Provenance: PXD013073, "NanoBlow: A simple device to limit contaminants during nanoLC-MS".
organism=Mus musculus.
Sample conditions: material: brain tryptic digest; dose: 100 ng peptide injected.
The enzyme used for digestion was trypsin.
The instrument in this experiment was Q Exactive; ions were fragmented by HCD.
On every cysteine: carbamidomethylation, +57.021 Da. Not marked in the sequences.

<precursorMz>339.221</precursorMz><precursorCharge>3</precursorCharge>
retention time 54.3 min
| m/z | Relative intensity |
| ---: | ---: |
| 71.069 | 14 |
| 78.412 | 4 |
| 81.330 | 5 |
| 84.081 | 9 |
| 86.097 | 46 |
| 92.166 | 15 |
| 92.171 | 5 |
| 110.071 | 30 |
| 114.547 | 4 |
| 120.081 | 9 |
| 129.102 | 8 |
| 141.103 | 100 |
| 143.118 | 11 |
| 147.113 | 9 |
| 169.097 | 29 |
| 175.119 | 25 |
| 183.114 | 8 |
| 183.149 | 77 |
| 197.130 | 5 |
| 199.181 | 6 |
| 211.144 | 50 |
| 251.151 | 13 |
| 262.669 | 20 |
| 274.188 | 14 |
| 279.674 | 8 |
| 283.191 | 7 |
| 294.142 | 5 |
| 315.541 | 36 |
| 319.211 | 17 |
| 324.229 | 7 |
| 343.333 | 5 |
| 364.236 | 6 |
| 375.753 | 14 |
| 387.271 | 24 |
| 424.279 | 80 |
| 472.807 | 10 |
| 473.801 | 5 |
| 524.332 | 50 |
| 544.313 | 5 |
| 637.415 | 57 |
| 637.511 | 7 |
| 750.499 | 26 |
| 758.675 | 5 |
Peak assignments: 175.119 [y1 +R], 274.188 [y2 +V], 387.271 [y3 +L], 524.332 [y4 +H], 262.669 [y4^2], 637.415 [y5 +L], 319.211 [y5^2], 750.499 [y6 +L], 375.753 [y6^2], 424.279 [y7^2 +P], 283.191 [y7^3], 472.807 [y8^2 +P], 315.541 [y8^3], 169.097 [b2 +AP], 141.103 [a2], 183.149 [int. PL-28], 211.144 [int. PL], 251.151 [int. LH], 324.229 [int. PLL], 364.236 [int. LLH], 86.097 [imm L/I], 110.071 [imm H]
Plausible peptides: {"APPLLHLVR": "confident"}
Molecular formula: C48H82N14O10
Matched intensity: 83%
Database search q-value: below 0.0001
Precursor neutral mass: 1014.641 Da